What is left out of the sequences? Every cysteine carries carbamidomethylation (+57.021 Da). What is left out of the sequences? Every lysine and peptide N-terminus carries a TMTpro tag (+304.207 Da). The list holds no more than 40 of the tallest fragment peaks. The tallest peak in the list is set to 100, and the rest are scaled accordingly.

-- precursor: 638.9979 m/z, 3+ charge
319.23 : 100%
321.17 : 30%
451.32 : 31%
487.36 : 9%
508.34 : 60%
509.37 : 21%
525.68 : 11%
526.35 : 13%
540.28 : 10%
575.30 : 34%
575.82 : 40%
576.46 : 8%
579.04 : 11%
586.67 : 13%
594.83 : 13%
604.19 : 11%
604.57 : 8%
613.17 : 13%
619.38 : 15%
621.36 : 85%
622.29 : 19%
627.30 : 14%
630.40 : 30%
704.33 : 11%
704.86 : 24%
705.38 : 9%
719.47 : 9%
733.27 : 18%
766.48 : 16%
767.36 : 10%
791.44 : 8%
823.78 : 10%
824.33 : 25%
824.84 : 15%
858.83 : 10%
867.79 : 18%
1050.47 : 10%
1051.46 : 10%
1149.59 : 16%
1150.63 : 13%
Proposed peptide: EDVASEDVEEGK (99%)
Bond coverage: 6 of 11
Observed mass: 1913.972 Da
Fragment assignments:
319.23 y3^2
451.32 y1
508.34 y2
509.37 y2+i
525.68 b7^2
575.30 b8^2
619.38 y3-H2O
630.40 b3-H2O
704.33 b10^2
719.47 b4
766.48 y4
767.36 y4+i
1050.47 b7
1149.59 b8
1150.63 b8+i

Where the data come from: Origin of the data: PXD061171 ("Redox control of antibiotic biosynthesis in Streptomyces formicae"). The sample under study is from Streptomyces formicae. Sample conditions: material: whole-cell biomass; medium: SFM agar; time: 5 days growth. Digestion of the proteins employed trypsin. The fragmentation method was CID, and the measurements were made on Orbitrap Eclipse. Low-resolution MS/MS; allow 0.5 m/z on fragment masses.